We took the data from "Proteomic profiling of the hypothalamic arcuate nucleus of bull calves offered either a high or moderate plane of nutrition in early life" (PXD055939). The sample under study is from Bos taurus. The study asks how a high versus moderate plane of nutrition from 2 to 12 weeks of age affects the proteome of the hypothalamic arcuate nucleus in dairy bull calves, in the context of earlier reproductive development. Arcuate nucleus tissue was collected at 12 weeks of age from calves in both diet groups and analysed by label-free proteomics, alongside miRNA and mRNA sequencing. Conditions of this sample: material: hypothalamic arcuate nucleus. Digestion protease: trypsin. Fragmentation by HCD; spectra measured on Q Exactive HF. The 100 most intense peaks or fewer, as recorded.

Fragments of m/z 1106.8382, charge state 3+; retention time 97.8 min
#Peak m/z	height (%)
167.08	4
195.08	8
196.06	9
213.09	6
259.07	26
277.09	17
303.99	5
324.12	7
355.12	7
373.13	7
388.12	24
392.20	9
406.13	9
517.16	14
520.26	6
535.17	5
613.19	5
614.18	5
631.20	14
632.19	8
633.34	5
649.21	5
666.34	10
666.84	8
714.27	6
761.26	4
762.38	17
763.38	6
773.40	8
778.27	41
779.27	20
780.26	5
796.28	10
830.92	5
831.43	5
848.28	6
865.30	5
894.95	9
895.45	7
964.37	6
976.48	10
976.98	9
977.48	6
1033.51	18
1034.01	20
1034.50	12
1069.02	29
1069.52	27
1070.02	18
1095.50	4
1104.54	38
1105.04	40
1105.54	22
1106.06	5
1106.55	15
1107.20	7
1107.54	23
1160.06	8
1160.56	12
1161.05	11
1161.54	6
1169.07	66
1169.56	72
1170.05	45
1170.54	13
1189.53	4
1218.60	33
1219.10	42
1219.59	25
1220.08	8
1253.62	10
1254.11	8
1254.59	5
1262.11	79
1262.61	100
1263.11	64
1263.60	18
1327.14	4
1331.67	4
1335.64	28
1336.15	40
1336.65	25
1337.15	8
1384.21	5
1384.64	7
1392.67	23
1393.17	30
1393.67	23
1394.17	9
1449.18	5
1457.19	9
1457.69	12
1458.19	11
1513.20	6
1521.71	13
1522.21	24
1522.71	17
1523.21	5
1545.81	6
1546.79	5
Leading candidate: EM[+15.9949]EENFSVEAANYQDTIGRLQDEIQNMK
Confidence: high, 99%
Precursor error: +3.4 ppm
Backbone bonds with an ion: 19 of 27
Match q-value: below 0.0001
Organism: Bos taurus
Neutral mass: 3317.493 Da
Residues the ladder does not order: E1-M2, T16-I17, G18-D22, N26-K28
Peak annotations: b2-CH4SO (213.09), b2-H2O (259.07), b2 (277.09), int(EEN-H2O) (355.12), int(EEN) (373.13), b3-H2O (388.12), y3 (392.20), b3 (406.13), b4-H2O (517.16), y4 (520.26), b4 (535.17), b5-H2O (631.20), b5-NH3 (632.19), y5 (633.34), b5 (649.21), y11^2+ (666.34), y11^2+ isotope (666.84), y6 (762.38), y6 isotope (763.38), y13^2+ (773.40), b6-H2O (778.27), b6-H2O isotope (779.27), b6 (796.28), y14^2+ (830.92), y14^2+ isotope (831.43), b7-H2O (865.30), y15^2+ (894.95), y15^2+ isotope (895.45), b8-H2O (964.37), y16^2+ (976.48), y16^2+ isotope (976.98), y16^2+ 2nd isotope (977.48), y17^2+ (1033.51), y17^2+ isotope (1034.01), y17^2+ 2nd isotope (1034.50), y18^2+ (1069.02), y18^2+ isotope (1069.52), y18^2+ 2nd isotope (1070.02), y19^2+ (1104.54), y19^2+ isotope (1105.04), y19^2+ 2nd isotope (1105.54), y20-H2O^2+ (1160.06), y20-H2O^2+ isotope (1160.56), y20-H2O^2+ 2nd isotope (1161.05), y20^2+ (1169.07), y20^2+ isotope (1169.56), y20^2+ 2nd isotope (1170.05), y21^2+ (1218.60), y21^2+ isotope (1219.10), y21^2+ 2nd isotope (1219.59), y21^2+ 3rd isotope (1220.08), y22-NH3^2+ (1253.62), y22^2+ (1262.11), y22^2+ isotope (1262.61), y22^2+ 2nd isotope (1263.11), y23-NH3^2+ (1327.14), y11 (1331.67), y23^2+ (1335.64), y23^2+ isotope (1336.15), y23^2+ 2nd isotope (1336.65), y23^2+ 3rd isotope (1337.15), y24^2+ (1392.67), y24^2+ isotope (1393.17), y24^2+ 2nd isotope (1393.67), y24^2+ 3rd isotope (1394.17), y25^2+ (1457.19), y25^2+ isotope (1457.69), y25^2+ 2nd isotope (1458.19), y26-NH3^2+ (1513.20), y26^2+ (1521.71), y26^2+ isotope (1522.21), y26^2+ 2nd isotope (1522.71), y26^2+ 3rd isotope (1523.21), y13 (1545.81)